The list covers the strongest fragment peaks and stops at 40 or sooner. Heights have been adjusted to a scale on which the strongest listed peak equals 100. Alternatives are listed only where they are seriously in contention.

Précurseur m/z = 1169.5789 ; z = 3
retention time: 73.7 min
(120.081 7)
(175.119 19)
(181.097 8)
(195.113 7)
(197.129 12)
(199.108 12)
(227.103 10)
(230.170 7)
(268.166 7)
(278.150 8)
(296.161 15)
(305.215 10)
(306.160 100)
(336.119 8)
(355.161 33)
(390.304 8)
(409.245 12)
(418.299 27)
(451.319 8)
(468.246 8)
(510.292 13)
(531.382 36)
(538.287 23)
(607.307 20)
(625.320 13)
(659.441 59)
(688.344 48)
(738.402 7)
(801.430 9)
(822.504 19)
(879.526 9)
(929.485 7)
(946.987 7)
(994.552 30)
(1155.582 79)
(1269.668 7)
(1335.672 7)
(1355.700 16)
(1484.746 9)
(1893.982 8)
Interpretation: (+304.21)-LLQYGDM(+15.99)EEGASPPTLESLPEQLPVADMR
Certainty: 99%
PTMs: a TMTpro tag on the N-terminus and oxidation on M7 | Chemical formula: C146[13C]7H245N35[15N]2O52S2 | Precursor mass error: -3.8 ppm | Matched intensity: 90% | Protein match: Engulfment and cell motility protein 3 (ELMO3, Q96BJ8) | Residues: 572-600 | Organism: Homo sapiens | Measured neutral mass: 3505.715 Da | Order not fixed by the main ion series: M7-S12, P13-L16, S18-L19, P20-E21, P24-D27
Fragment annotation:
y1+	175.119
int PT-H2O	181.097
int PP	195.113
int PV	197.129
int PT	199.108
int PE	227.103
int PVA	268.166
int PPT-H2O	278.150
int PPT	296.161
intact tag	305.215
y2+	306.160
int YGD	336.119
int PEQ	355.161
a1+	390.304
int PPTL	409.245
b1+	418.299
int LPEQ	468.246
b2+	531.382
int PPTLE	538.287
int PPTLES	625.320
b3+	659.441
y6+	688.344
y7+	801.430
b4+	822.504
b5+	879.526
y8+	929.485
y17++	946.987
b6+	994.552
y10+	1155.582
b9-CH4SO+	1335.672
y12+	1355.700
y13+	1484.746

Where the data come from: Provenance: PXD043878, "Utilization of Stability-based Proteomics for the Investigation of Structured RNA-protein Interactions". Taxon: Homo sapiens. Sample details: strain: LNCaP; material: nuclear lysate. Peptides were generated by digestion with trypsin. The mass spectrometer used was Orbitrap Exploris 480, with HCD as the fragmentation method.